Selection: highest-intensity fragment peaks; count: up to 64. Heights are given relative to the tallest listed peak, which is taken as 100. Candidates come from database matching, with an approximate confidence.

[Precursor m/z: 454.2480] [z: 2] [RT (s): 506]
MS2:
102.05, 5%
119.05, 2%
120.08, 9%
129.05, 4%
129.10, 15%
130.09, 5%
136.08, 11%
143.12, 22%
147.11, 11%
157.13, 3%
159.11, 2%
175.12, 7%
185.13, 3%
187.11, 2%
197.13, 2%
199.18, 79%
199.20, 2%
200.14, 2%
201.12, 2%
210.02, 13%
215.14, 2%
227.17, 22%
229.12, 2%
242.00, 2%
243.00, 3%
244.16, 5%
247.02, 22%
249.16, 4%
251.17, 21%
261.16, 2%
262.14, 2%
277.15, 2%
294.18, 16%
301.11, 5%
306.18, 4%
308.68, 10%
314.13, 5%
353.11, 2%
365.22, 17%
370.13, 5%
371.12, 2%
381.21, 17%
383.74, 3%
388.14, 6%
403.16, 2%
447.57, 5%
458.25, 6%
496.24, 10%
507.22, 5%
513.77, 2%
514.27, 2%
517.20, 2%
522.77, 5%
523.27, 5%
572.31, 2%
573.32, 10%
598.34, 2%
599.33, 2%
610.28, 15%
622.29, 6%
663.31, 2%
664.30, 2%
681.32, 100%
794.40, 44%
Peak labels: {"147.11": "y1 +K", "294.18": "y2 +F", "381.21": "y3 +S", "496.24": "y4 +D", "610.28": "y5 +N", "681.32": "y6 +A", "794.40": "y7 +L", "227.17": "b2 +IL", "129.10": "y1-H2O", "130.09": "y1-NH3", "277.15": "y2-NH3", "663.31": "y6-H2O", "664.30": "y6-NH3", "199.18": "a2", "157.13": "int. LA-CO", "185.13": "int. LA", "301.11": "int. AND", "388.14": "int. ANDS", "120.08": "imm F"}
Potential peptides:
- ILANDSFK, probability 0.99
Monoisotopic mass: 906.4811 Da
Explained intensity: 60%
Bonds covered: 7 of 7
Precursor neutral mass: 906.481 Da
Stretches of unproven order: none

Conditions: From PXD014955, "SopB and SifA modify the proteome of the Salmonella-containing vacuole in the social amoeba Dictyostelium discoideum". Species in the dataset: Dictyostelium discoideum and Salmonella enterica subsp. enterica serovar Typhimurium str. 14028S. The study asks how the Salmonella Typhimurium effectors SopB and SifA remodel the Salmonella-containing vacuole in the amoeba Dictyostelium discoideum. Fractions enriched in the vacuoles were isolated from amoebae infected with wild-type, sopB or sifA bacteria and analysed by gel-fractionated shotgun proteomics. Sample details: fraction: gel slice 2. Digestion of the proteins employed trypsin. Recorded with HCD fragmentation (instrument: Q Exactive).